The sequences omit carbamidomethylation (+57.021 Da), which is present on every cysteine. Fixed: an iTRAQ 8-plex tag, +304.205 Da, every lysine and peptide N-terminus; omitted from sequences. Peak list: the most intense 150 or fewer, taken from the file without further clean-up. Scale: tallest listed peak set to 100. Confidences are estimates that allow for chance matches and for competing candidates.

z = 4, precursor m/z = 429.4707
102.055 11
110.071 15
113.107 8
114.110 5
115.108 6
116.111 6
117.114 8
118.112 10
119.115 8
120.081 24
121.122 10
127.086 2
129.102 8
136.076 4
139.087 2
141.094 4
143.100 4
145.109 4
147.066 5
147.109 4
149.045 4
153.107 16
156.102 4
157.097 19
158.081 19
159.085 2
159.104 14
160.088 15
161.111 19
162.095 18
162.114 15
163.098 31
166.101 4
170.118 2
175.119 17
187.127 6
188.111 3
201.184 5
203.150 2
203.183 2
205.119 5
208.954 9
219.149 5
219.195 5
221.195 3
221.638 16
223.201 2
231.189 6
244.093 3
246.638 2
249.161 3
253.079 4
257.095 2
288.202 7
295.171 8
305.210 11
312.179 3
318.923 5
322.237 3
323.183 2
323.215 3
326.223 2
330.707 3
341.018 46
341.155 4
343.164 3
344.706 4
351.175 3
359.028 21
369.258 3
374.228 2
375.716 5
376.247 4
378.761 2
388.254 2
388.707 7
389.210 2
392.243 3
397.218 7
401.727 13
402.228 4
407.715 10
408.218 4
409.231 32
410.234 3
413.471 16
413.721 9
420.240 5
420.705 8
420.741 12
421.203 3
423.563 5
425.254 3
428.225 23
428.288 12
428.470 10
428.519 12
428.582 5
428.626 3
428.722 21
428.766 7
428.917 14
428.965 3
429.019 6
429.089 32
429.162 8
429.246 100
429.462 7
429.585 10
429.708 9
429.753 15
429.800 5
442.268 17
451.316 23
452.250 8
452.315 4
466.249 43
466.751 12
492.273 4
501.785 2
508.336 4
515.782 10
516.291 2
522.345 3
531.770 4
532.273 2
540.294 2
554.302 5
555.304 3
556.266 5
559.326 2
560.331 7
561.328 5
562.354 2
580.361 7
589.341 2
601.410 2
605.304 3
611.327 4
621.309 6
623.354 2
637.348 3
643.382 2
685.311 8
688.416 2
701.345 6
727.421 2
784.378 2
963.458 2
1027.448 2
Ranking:
1) HFVNEVEM[+15.9949]PHR (confidence 99%)
PTMs: oxidation on M8
Molecular formula: C68[13C]7H115N22[15N]O21S
Calculated monoisotopic mass: 1713.8564 Da
Share of listed intensity explained: 28%
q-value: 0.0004
From protein: EF-hand domain-containing protein (PHATRDRAFT_50295, B7GDL6)
Taxon: Phaeodactylum tricornutum
Order not shown by the fragments: none
Fragment assignments: 466.249 = b5^2; 409.231 = y3; 175.119 = y1; 442.268 = b1; 221.638 = b1^2; 413.471 = p-CH4SO^4; 110.071 = immonium H; 401.727 = b4^2; 466.751 = b5^2 M+1; 305.210 = cleaved tag; 102.055 = immonium E; 121.122 = reporter ion; 515.782 = b6^2; 118.112 = reporter ion; 413.721 = p-CH4SO^4 M+1; 113.107 = reporter ion; 119.115 = reporter ion; 295.171 = b2^2; 117.114 = reporter ion; 685.311 = y5; 115.108 = reporter ion; 116.111 = reporter ion; 621.309 = y5-CH4SO; 114.110 = reporter ion; 205.119 = y3^2; 556.266 = y4; 344.706 = b3^2; 402.228 = b4^2 M+1; 343.164 = y5^2; 410.234 = y3 M+1; 312.179 = y2; 784.378 = y6; 1027.448 = y8; 589.341 = b2; 688.416 = b3; 963.458 = y8-CH4SO

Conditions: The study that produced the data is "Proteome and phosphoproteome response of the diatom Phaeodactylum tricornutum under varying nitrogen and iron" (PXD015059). Taxonomy: Phaeodactylum tricornutum. Sample conditions: material: cells. The proteins had been digested by trypsin. Measured on LTQ Orbitrap Velos.